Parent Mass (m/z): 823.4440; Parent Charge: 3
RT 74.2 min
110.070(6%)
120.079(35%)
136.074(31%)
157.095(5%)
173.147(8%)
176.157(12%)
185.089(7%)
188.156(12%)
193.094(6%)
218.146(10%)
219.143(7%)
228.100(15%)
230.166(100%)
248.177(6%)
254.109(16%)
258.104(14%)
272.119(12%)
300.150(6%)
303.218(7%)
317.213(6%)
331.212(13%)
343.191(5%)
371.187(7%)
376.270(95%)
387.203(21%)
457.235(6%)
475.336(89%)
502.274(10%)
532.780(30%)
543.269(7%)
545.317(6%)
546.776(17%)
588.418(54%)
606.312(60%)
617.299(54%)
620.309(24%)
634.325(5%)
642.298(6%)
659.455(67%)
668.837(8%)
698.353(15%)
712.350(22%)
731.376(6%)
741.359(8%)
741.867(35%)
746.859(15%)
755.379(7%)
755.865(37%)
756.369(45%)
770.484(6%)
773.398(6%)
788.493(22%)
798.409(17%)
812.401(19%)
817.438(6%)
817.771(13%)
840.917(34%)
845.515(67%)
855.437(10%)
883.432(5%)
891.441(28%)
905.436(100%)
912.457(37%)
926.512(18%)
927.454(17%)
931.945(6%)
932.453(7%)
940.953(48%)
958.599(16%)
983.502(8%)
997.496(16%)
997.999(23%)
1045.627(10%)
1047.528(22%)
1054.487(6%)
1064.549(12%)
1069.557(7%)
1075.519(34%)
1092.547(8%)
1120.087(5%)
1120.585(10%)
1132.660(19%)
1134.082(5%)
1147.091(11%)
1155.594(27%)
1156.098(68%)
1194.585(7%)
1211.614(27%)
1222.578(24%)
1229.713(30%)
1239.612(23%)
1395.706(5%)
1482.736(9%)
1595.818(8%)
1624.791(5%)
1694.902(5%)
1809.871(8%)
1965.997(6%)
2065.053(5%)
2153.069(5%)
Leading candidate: [+229.1629]-TGNDRVGYFPSSLGEAIVK[+229.1629]
ID confidence: very strong, 99%
Elemental formula: C105[13C]8H180N26[15N]2O33
Theoretical neutral mass: 2467.3477 Da
Mass error: -15.2 ppm
Share of listed intensity explained: 72%
Backbone bonds with an ion: 15 of 18
Precursor neutral mass: 2467.310 Da
Order taken from the database: G2-N3, V6-Y8
Fragment matches: 120.079 is imm F, 136.074 is imm Y, 157.095 is internal-VG, 185.089 is internal-PS, 230.166 is tag ion, 254.109 is internal-PSS-H2O, 258.104 is internal-GEA, 272.119 is internal-PSS, 300.150 is internal-LGE, 303.218 is a_1, 331.212 is b_1, 371.187 is internal-LGEA, 376.270 is y_1, 387.203 is b_5²⁺, 475.336 is y_2, 502.274 is b_3, 546.776 is b_8²⁺, 588.418 is y_3, 617.299 is b_4, 620.309 is b_9²⁺, 659.455 is y_4, 668.837 is b_10²⁺, 712.350 is b_11²⁺, 746.859 is b_12-H2O²⁺, 755.865 is b_12²⁺, 756.369 is b_5-NH3, 770.484 is y_5-H2O, 773.398 is b_5, 788.493 is y_5, 812.401 is b_13²⁺, 817.438 is precursor-H2O³⁺, 817.771 is precursor-NH3³⁺, 840.917 is b_14²⁺, 845.515 is y_6, 855.437 is b_6-NH3, 905.436 is b_15²⁺, 912.457 is b_7-NH3, 926.512 is y_15²⁺, 931.945 is b_16-H2O²⁺, 932.453 is b_16-H2O²⁺ isotope, 940.953 is b_16²⁺, 958.599 is y_7, 997.496 is b_17²⁺, 997.999 is b_17²⁺ isotope, 1045.627 is y_8, 1064.549 is a_8, 1069.557 is y_18²⁺, 1075.519 is b_8-NH3, 1092.547 is b_8, 1132.660 is y_9, 1211.614 is a_9, 1222.578 is b_9-NH3, 1229.713 is y_10, 1239.612 is b_9, 1809.871 is b_15

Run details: The sample under study is from Mus musculus. Recorded for this sample: run type: fraction series; material: striatum; mixed conditions: vehicle + L-dopa and sitagliptin + L-dopa; fraction: fraction 09. Digestion of the proteins employed trypsin. MS2 spectra: HCD, acquired on Orbitrap Exploris 240.